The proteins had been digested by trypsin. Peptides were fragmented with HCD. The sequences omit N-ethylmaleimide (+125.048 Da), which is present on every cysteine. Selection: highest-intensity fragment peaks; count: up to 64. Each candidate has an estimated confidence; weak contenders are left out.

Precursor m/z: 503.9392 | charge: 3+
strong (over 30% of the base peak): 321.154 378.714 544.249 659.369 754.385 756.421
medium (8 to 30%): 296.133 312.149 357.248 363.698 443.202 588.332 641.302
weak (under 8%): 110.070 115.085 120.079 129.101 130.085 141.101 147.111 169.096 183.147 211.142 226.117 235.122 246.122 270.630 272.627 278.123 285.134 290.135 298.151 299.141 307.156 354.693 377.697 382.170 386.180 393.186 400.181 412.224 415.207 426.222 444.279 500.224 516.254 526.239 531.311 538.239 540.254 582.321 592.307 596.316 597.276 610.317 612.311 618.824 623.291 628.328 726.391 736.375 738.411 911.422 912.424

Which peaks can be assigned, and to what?
110.07 (H immonium) | 120.08 (F immonium) | 129.10 (y1-H2O) | 130.09 (y1-NH3) | 141.10 (PA-CO internal) | 147.11 (y1) | 169.10 (PA internal) | 183.15 (PI-CO internal) | 211.14 (PI internal) | 226.12 (PAG internal) | 272.63 (b5^2) | 278.12 (b3-H2O) | 285.13 (HF internal) | 296.13 (b3) | 312.15 (b6-H2O^2) | 321.15 (b6^2) | 357.25 (y3) | 377.70 (b7^2) | 378.71 (y8^2) | 386.18 (HFT internal) | 400.18 (PAGSS internal) | 415.21 (a4) | 426.22 (b8^2) | 443.20 (b4) | 444.28 (y4) | 516.25 (a5) | 526.24 (b5-H2O) | 531.31 (y5) | 544.25 (b5) | 588.33 (y6) | 623.29 (b6-H2O) | 641.30 (b6) | 659.37 (y7) | 726.39 (a7) | 736.38 (b7-H2O) | 738.41 (y8-H2O) | 754.39 (b7) | 756.42 (y8)

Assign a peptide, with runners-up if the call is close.
SAHFTPIPAGSSPLK, probability 0.99

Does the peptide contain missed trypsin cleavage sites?
Zero.

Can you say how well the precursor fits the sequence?
The calculated value is m/z 503.9402, and the resulting error is -2.0 ppm.

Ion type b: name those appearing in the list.
b3, b4, b5, b6, b7 and b8.

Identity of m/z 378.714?
Ion y8^2 is the peak at m/z 378.714: the last 8 residues (PAGSSPLK), charge 2+.